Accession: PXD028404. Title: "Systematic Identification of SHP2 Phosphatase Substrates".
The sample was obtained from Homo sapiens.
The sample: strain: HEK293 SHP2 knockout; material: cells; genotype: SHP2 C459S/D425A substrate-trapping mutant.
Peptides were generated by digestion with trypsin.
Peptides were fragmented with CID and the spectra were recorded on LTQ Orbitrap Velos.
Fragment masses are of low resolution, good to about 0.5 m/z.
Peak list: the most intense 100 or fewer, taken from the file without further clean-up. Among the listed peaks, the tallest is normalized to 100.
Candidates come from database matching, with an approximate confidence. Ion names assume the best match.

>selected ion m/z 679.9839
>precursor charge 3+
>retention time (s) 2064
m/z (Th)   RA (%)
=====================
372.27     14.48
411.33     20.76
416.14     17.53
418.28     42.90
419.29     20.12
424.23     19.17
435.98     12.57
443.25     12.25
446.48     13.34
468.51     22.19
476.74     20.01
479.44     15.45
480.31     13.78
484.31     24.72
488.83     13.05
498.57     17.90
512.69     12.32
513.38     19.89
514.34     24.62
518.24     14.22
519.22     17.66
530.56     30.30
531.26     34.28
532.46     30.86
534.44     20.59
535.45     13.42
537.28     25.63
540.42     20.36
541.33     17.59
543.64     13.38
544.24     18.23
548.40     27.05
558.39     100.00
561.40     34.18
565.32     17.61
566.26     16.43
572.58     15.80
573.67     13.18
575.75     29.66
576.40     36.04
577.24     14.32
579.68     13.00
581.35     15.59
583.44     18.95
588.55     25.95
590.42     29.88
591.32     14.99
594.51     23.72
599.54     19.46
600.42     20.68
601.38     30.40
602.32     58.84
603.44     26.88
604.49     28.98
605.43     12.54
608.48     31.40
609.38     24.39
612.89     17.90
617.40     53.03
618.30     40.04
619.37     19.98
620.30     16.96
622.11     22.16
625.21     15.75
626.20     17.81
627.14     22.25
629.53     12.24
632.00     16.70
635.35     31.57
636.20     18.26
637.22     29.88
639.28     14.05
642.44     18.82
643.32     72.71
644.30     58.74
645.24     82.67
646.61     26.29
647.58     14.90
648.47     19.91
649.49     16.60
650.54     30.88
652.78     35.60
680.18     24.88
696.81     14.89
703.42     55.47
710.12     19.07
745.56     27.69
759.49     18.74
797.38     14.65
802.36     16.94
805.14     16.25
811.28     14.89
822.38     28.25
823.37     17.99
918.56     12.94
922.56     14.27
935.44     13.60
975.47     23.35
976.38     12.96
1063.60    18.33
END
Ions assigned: 418.28 is y2+; 468.51 is b9++; 531.26 is y3+; 602.32 is y4+; 603.44 is y4+ isotope; 604.49 is b12++; 703.42 is y5+; 822.38 is b8+; 823.37 is b8+ isotope; 935.44 is b9+; 975.47 is y8+; 976.38 is y8+ isotope; 1063.60 is b10+
Matches: {"SPNHGTVELQGSQTALY(ph)R": "high, 99%"}
Share of listed intensity explained: 16% | Backbone bonds with an ion: 8 of 17 | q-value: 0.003 | Organism: Homo sapiens | Measured neutral mass: 2036.930 Da | Order not fixed by the main ion series: S1-E8, G11-S12, Y17-R18